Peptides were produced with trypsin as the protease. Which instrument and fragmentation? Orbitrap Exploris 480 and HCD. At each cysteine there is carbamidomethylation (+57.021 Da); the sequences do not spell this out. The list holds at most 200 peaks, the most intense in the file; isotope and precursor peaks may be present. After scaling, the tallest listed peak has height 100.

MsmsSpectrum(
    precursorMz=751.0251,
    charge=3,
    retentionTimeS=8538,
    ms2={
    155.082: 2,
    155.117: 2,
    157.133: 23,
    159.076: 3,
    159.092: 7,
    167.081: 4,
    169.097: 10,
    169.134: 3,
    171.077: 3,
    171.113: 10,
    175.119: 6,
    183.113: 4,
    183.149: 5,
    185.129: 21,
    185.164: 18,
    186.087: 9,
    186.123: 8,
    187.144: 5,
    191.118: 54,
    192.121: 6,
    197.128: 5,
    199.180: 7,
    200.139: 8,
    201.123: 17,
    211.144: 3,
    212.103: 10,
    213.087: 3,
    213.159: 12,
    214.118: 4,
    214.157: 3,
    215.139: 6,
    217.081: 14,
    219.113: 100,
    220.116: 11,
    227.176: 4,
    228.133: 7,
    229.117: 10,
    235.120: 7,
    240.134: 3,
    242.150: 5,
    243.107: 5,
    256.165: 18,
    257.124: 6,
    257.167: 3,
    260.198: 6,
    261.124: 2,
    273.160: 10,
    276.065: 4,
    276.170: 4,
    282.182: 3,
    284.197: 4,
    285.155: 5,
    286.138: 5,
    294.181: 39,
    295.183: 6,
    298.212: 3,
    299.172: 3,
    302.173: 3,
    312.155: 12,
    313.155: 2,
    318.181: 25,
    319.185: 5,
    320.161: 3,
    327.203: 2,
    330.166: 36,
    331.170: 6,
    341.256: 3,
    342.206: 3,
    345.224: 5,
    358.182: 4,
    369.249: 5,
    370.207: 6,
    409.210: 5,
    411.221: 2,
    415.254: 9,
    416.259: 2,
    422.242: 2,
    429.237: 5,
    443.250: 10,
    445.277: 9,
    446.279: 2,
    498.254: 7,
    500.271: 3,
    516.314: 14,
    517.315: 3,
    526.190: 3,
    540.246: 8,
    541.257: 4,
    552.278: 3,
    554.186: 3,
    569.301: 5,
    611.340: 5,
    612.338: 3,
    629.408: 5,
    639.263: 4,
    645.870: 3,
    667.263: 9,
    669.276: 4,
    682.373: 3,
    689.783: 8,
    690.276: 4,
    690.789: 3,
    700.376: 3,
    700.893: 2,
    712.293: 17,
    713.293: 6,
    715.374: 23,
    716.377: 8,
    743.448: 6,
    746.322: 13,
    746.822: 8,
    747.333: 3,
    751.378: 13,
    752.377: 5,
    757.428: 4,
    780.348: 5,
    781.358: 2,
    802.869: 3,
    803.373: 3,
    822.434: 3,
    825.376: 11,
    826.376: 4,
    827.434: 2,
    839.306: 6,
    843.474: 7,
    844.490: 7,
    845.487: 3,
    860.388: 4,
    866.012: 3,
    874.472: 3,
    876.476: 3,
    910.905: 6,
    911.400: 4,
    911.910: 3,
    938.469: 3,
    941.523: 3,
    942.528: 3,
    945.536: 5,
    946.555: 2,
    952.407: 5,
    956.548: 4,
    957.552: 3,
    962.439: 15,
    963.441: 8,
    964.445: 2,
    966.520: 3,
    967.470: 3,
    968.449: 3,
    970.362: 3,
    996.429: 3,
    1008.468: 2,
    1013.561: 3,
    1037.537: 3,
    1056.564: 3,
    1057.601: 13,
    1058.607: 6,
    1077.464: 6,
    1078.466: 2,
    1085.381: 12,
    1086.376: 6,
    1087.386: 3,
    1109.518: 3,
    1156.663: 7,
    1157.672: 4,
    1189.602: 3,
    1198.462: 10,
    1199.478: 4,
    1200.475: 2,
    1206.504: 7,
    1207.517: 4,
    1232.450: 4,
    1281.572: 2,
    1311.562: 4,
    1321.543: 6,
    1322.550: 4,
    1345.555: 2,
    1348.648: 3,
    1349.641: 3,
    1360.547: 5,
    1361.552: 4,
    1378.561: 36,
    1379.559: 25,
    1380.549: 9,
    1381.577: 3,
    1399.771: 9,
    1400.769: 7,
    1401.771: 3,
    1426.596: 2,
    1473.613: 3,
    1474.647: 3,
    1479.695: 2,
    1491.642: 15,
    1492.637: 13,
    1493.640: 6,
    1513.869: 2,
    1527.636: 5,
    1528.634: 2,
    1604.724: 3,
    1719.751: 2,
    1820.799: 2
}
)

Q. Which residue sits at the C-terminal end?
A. Lysine (K)

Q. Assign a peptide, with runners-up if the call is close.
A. FAVLTDILGDEDHLGDMDFK
Conf.: 99%
Next best: none

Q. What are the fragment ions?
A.
191.118: a2
192.121: a2 M+1
219.113: b2
220.116: b2 M+1
276.170: y2-H2O
284.197: internal AVL
286.138: internal LGD
294.181: y2
295.183: y2 M+1
312.155: internal LTD-H2O
318.181: b3
319.185: b3 M+1
330.166: internal LTD
331.170: internal LTD M+1
409.210: y3
429.237: internal VLTD
443.250: internal LTDI
540.246: y4
689.783: y12++
712.293: y6
713.293: y6 M+1
746.322: y13++
746.822: y13++ M+1
802.869: y14++
803.373: y14++ M+1
825.376: y7
826.376: y7 M+1
860.388: y15++
910.905: y16++
911.400: y16++ M+1
962.439: y8
963.441: y8 M+1
964.445: y8 M+2
1008.468: y18-NH3++
1077.464: y9
1078.466: y9 M+1
1206.504: y10
1207.517: y10 M+1
1321.543: y11
1322.550: y11 M+1
1360.547: y12-H2O
1361.552: y12-H2O M+1
1378.561: y12
1379.559: y12 M+1
1473.613: y13-H2O
1491.642: y13
1492.637: y13 M+1
1493.640: y13 M+2
1604.724: y14
1719.751: y15
1820.799: y16
Apparently also in the isolation window: AIAILQQIGWVTLKPGTDAVR [z=3] - y1 175.119, b2 185.129, b3 256.165, y3 345.224, b4 369.249, y7 715.374, y8 843.474, y9 956.548, y10 1057.601, y11 1156.663, y13 1399.771